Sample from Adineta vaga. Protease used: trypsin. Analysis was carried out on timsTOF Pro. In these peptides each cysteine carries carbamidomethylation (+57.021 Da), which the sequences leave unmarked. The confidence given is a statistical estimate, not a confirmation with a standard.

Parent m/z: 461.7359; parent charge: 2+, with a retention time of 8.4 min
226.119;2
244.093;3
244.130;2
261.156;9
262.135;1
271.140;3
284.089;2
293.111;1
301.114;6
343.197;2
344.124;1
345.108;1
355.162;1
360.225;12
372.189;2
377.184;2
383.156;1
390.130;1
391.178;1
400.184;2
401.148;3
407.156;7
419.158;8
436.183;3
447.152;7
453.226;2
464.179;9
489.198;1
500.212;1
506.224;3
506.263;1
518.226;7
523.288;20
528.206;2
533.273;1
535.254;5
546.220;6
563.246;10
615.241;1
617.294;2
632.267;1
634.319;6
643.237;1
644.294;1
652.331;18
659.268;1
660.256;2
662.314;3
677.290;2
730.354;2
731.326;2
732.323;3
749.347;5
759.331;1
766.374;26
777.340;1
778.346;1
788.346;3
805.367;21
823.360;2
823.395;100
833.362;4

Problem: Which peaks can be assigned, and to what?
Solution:
m/z 261.156: y2
m/z 360.225: y3
m/z 523.288: y4
m/z 652.331: y5
m/z 766.374: y6
m/z 823.395: y7
m/z 271.140: b3
m/z 400.184: b4
m/z 563.246: b5
m/z 662.314: b6
m/z 244.130: y2-17
m/z 343.197: y3-17
m/z 506.263: y4-17
m/z 634.319: y5-18
m/z 749.347: y6-17
m/z 383.156: b4-17
m/z 546.220: b5-17
m/z 759.331: b7-17
m/z 372.189: a4
m/z 535.254: a5
m/z 453.226: parent-17^2
m/z 244.093: internal NE
m/z 293.111: internal EY
m/z 301.114: internal GNE
m/z 377.184: internal YVN
m/z 407.156: internal NEY
m/z 464.179: internal GNEY
m/z 506.224: internal NEYV

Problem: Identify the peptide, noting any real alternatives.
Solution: VGNEYVNK
Assignment confidence: 0.99
Could also be: -

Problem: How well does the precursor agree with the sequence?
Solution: Calculated m/z 461.7351 implies an error of +1.8 ppm.